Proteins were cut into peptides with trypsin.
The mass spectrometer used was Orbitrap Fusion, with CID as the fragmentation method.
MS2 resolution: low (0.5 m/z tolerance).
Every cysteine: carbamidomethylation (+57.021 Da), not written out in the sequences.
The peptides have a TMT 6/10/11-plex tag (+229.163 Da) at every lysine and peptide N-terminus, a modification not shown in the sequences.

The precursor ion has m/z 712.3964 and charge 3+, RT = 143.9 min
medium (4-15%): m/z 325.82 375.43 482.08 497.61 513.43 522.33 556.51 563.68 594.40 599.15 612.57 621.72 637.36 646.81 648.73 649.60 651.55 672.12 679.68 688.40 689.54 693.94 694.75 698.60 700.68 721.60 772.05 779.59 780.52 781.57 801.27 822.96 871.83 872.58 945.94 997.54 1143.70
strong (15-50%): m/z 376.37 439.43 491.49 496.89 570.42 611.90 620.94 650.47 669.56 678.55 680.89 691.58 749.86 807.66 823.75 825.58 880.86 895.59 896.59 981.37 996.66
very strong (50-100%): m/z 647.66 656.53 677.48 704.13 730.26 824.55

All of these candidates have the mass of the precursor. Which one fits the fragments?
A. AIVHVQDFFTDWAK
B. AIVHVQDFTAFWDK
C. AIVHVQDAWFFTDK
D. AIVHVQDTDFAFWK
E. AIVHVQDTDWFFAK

B
Matching b and y ions: 14 for A, 21 for B, 15 for C, 13 for D and 12 for E.

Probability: 99%
Annotated peaks:
- b10-H2O++, 647.66
- y3, 677.48
- b11++, 730.26
- b10++, 656.53
- y4, 824.55
- y2, 491.49
- b13++, 880.86
- y3 M+1, 678.55
- b9-H2O++, 611.90
- b8++, 570.42
- y5, 895.59
- b9++ or y8-H2O++, 620.94
- b7++, 496.89
- y1, 376.37
- b4, 650.47
- b6++, 439.43
- y6, 996.66
- y5 M+1, 896.59
- y4 M+1, 825.58
- b4++, 325.82
- b12++, 822.96
- y7, 1143.70
- b3, 513.43
- y9++, 693.94
- b5++, 375.43
- y6 M+1, 997.54